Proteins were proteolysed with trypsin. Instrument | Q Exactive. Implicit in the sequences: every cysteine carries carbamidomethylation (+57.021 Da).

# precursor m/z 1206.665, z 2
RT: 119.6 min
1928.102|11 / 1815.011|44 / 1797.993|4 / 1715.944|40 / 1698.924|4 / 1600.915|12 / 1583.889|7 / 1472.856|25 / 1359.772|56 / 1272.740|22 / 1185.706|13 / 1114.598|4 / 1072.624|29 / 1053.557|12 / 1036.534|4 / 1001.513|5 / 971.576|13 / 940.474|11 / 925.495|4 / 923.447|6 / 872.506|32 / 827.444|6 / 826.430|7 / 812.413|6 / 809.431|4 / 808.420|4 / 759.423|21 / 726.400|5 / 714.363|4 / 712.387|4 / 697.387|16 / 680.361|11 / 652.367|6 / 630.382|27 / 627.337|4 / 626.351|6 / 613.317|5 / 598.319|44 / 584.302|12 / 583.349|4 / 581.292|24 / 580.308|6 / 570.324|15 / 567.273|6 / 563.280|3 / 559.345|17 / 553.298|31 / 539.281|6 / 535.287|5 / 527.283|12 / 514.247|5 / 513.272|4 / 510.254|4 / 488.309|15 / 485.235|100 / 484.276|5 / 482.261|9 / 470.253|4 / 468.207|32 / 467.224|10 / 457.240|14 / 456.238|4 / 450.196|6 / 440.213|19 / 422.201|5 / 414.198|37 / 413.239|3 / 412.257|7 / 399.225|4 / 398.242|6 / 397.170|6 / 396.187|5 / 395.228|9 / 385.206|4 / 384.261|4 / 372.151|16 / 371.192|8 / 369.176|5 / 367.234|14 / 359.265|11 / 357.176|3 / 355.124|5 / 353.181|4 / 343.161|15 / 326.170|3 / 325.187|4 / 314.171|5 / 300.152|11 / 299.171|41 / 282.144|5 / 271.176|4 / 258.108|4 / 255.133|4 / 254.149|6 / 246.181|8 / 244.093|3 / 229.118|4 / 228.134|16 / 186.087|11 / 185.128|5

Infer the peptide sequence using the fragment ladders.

In neutral form, the 2+ precursor at m/z 1206.665 has a mass of 2411.315 Da.

y series from the C-terminal end, starting value H2O + H+ (19.018):
y2 246.181: +227.163 = perhaps K + V (order unknown)
y3 359.265: +113.084 = L/I
y4 488.309: +129.044 = E
y5 559.345: +71.036 = A
y6 630.382: +71.037 = A
y7 759.423: +129.041 = E
y8 872.506: +113.083 = L/I
y9 971.576: +99.070 = V
y10 1072.624: +101.048 = T
y11 1185.706: +113.082 = L/I
y12 1272.740: +87.034 = S
y13 1359.772: +87.032 = S
y14 1472.856: +113.084 = L/I
y15 1600.915: +128.059 = Q
y16 1715.944: +115.029 = D
y17 1815.011: +99.067 = V
y18 1928.102: +113.091 = L/I
Last y -> MH+ (whole peptide): 484.22 = an unread stretch

b series | from N-terminus | start H+ (1.007):
b(n) 300.152: +299.145 = perhaps L/I + W (order unknown)
b(n) 414.198: +114.046 = N
b(n) 485.235: +71.037 = A
b(n) 598.319: +113.084 = L/I
b(n) 697.387: +99.068 = V
b(n) 812.413: +115.026 = D
b(n) 940.474: +128.061 = Q
b(n) 1053.557: +113.083 = L/I

So far the sequence reads (299.145 Da)NALVDQLSSLTVLEAAEL(227.163 Da), with masses in place of the unread parts. Any L could be I.

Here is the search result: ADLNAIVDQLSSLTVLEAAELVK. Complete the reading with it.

- ADL: calculated 299.148, observed 299.145
- VK: calculated 227.163, observed 227.163
Its calculated mass is 2411.316 Da, and the precursor gives 2411.315.

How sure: very strong
Fragment matches:
* 185.13 = internal AI
* 186.09 = internal NA
* 228.13 = internal LN
* 229.12 = internal DL
* 244.09 = internal DQ
* 246.18 = y2
* 282.14 = b3-H2O
* 299.17 = internal LNA
* 300.15 = b3
* 314.17 = internal LEA
* 343.16 = internal DLN
* 357.18 = internal DQL
* 359.27 = y3
* 385.21 = internal LEAA
* 396.19 = b4-H2O
* 397.17 = b4-NH3
* 398.24 = internal NAIV
* 399.23 = internal AIVD
* 412.26 = internal LNAI
* 413.24 = internal VLEA
* 414.20 = b4
* 457.24 = a5
* 467.22 = b5-H2O
* 468.21 = b5-NH3
* 485.24 = b5
* 488.31 = y4
* 559.35 = y5
* 570.32 = a6
* 580.31 = b6-H2O
* 581.29 = b6-NH3
* 598.32 = b6
* 630.38 = y6
* 680.36 = b7-NH3
* 697.39 = b7
* 759.42 = y7
* 812.41 = b8
* 872.51 = y8
* 923.45 = b9-NH3
* 940.47 = b9
* 971.58 = y9
* 1036.53 = b10-NH3
* 1053.56 = b10
* 1072.62 = y10
* 1185.71 = y11
* 1272.74 = y12
* 1359.77 = y13
* 1472.86 = y14
* 1583.89 = y15-NH3
* 1600.92 = y15
* 1698.92 = y16-NH3
* 1715.94 = y16
* 1797.99 = y17-NH3
* 1815.01 = y17
* 1928.10 = y18